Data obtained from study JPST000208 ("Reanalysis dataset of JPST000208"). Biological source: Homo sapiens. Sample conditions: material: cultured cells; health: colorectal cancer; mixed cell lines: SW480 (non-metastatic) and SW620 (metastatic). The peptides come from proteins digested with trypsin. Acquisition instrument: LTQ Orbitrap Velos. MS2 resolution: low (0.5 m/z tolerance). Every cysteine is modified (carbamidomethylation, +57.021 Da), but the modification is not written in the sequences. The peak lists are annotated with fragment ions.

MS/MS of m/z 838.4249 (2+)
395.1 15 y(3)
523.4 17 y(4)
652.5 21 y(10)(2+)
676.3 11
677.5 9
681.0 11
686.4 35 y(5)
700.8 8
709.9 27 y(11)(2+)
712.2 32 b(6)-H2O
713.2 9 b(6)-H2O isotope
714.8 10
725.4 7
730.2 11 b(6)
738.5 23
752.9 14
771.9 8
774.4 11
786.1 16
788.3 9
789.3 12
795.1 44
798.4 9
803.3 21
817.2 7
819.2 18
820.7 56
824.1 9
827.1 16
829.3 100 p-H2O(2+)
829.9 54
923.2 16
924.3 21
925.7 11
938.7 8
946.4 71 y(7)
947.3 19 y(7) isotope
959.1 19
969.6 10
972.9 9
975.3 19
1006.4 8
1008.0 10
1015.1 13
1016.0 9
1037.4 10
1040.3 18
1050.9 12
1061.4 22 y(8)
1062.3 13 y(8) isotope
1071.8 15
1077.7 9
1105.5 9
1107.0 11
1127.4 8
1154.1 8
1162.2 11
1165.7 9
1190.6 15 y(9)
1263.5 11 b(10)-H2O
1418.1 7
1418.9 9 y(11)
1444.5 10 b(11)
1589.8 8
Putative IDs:
1. EKDLEDLFYKYGR, firm
Elemental formula: C77H114N18O24 | Organism: Homo sapiens | Neutral mass: 1674.835 Da